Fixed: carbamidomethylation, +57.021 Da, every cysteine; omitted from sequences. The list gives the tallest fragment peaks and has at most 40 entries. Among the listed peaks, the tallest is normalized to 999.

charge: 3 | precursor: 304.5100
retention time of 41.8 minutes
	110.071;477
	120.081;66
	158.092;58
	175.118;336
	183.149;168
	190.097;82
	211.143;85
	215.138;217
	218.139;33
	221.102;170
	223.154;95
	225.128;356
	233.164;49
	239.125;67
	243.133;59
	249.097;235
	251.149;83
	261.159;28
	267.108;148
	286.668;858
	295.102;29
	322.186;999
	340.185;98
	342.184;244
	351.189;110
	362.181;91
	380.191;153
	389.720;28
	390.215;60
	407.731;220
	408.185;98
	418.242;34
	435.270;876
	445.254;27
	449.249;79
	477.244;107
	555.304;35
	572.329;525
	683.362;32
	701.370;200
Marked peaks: 175.118 = y1 | 322.186 = y2 | 435.270 = y3 | 218.139 = y3(2+) | 572.329 = y4 | 286.668 = y4(2+) | 701.370 = y5 | 351.189 = y5(2+) | 407.731 = y6(2+) | 211.143 = b2 | 340.185 = b3 | 477.244 = b4 | 239.125 = b4(2+) | 158.092 = y1-NH3 | 418.242 = y3-NH3 | 555.304 = y4-NH3 | 683.362 = y5-H2O | 342.184 = y5-H2O(2+) | 183.149 = a2 | 449.249 = a4 | 215.138 = int(LE-CO) | 223.154 = int(HI-CO) | 233.164 = int(IF-CO) | 243.133 = int(LE) | 249.097 = int(EH-H2O) | 251.149 = int(HI) | 261.159 = int(IF) | 267.108 = int(EH) | 362.181 = int(LEH-H2O) | 380.191 = int(LEH) | 110.071 = immonium H | 120.081 = immonium F
Likeliest peptide: PLEHIFR
Confidence in the match: 90%
Modified residues: none; Formula: C43H66N12O10; Theoretical neutral mass: 910.5025 Da; Precursor error: +6.2 ppm; Share of listed intensity explained: 89%; Observed mass: 910.508 Da

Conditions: Organism of origin: Homo sapiens. Method used for fragmentation: HCD.